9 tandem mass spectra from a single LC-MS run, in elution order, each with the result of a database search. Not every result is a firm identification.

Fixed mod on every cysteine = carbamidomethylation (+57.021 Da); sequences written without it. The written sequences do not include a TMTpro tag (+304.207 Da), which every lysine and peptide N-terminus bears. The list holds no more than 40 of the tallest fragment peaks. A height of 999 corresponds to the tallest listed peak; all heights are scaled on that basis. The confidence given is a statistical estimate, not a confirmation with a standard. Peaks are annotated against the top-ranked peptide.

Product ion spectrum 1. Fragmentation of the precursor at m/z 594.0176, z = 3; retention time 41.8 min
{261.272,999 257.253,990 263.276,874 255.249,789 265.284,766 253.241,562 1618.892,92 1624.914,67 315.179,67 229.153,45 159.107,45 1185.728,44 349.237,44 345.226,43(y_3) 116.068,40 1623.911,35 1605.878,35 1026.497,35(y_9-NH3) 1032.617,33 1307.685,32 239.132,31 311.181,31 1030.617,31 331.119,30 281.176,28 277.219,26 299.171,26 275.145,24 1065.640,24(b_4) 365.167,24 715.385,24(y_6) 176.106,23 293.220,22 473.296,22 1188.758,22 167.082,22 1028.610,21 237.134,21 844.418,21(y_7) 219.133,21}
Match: KAQENQQIGR (0.90)
Modifications: only the fixed ones
Precursor mass error: +3.4 ppm
Source protein: Phospholipase DDHD2 isoform X4 (Ddhd2, A0A9J7JBA5)
Position in protein: 271-280

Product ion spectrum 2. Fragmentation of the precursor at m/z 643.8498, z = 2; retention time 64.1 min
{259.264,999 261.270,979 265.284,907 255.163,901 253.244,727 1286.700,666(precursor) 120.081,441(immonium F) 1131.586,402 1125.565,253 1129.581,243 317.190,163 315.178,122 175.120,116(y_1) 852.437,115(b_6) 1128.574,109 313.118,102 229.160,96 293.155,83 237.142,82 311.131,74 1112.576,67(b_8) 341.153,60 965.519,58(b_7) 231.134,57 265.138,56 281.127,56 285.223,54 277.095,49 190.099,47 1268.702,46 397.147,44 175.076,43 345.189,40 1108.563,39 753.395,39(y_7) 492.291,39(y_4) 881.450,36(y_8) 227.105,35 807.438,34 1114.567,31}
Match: TQSSSGLFR (0.90)
Modifications: only the fixed ones
Precursor mass error: -7.8 ppm

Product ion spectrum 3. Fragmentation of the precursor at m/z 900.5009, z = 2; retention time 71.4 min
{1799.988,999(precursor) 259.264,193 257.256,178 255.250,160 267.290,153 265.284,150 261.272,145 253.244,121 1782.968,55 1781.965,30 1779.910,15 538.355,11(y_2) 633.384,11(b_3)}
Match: SLQNCQNLSK (0.60); or another sequence or form (0.40)

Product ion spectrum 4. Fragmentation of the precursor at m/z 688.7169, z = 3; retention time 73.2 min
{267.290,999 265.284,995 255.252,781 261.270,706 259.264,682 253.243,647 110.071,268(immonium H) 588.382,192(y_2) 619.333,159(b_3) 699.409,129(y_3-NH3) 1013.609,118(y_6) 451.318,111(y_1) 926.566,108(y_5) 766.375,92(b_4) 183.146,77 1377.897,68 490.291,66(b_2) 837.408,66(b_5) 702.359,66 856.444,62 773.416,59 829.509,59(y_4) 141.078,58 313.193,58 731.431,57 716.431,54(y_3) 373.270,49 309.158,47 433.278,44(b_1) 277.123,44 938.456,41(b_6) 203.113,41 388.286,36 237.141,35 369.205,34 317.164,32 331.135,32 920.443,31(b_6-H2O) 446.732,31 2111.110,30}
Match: QGEM(+15.99)ATISPLQHK (0.99)
Modifications: oxidation on M4
Precursor mass error: -2.0 ppm

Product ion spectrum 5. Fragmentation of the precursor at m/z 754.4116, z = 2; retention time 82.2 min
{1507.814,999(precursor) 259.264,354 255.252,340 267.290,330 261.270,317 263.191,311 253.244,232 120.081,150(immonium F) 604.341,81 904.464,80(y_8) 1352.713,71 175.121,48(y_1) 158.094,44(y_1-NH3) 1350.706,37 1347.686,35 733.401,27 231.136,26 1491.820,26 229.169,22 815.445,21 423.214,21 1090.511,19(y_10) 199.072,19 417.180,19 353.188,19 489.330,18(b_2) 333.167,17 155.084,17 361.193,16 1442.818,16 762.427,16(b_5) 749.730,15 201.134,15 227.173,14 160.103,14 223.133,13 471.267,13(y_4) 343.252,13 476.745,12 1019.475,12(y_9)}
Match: LADTGFQPQAR (0.90)
Modifications: only the fixed ones
Precursor mass error: -1.9 ppm
Source protein: Sodium-coupled neutral amino acid transporter 10 isoform X1 (Slc38a10, A0A9J7GF14)
Position in protein: 936-946

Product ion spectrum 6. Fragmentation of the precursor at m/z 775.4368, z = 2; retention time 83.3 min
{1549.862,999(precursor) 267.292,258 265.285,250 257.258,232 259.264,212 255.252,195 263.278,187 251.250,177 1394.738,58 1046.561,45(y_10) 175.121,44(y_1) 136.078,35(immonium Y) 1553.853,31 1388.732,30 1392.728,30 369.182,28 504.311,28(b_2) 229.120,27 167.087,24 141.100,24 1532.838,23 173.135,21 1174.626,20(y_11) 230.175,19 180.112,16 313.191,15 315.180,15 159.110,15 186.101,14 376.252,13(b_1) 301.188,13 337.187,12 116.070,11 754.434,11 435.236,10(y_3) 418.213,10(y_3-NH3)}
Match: AQPSVSLGAPYR (0.90)
Modifications: only the fixed ones
Precursor mass error: +0.4 ppm

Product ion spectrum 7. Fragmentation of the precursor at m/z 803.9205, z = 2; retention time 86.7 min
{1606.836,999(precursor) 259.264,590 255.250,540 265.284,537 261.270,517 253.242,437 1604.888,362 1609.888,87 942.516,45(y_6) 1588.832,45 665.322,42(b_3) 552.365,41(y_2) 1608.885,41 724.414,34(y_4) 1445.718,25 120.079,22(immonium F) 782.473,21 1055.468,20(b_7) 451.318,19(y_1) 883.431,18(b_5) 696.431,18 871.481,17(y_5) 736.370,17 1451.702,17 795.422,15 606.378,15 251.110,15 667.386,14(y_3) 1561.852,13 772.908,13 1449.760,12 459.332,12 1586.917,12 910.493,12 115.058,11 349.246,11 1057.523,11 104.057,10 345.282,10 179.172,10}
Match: MNDAFGDTK (0.90)
Modifications: only the fixed ones
Precursor mass error: -3.3 ppm

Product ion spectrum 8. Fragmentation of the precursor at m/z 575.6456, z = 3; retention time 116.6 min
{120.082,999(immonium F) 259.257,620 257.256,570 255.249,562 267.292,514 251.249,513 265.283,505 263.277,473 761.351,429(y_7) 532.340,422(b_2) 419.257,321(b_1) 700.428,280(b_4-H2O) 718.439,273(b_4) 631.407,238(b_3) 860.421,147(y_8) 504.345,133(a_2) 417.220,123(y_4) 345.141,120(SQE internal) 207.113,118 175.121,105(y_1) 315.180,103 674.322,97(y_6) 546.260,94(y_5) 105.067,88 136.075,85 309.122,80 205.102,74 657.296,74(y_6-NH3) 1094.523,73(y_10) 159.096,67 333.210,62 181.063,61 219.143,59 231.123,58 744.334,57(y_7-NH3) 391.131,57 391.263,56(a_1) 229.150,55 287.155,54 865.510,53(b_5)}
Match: NLVSFVSQEAGNR (0.99)
Modifications: only the fixed ones
Precursor mass error: -1.6 ppm

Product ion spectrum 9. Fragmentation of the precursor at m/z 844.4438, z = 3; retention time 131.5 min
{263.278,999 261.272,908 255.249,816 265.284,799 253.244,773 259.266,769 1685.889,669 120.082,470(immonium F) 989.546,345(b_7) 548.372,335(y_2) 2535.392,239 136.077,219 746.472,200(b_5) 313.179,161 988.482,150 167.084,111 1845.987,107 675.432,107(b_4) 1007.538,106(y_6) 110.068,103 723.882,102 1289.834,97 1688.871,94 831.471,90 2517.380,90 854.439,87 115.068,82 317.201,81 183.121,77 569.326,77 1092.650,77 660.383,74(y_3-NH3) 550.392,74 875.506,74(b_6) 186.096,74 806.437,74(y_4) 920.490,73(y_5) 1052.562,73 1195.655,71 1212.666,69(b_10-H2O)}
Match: LVSAAENPSGFFSNEEPK (0.90)
Modifications: only the fixed ones
Precursor mass error: -4.1 ppm
Source protein: ATP-dependent RNA helicase (Ddx24, A0A8C2LMX8)
Position in protein: 94-111

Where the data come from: The sample material stems from Cricetulus griseus. Conditions of this sample: run type: fraction series; strain: CHO-K1 GS; material: cells; extract: tryptic peptides, high pH reversed-phase fraction; fraction: fraction 3. Digestion of the proteins employed trypsin. Spectrometer: timsTOF Pro.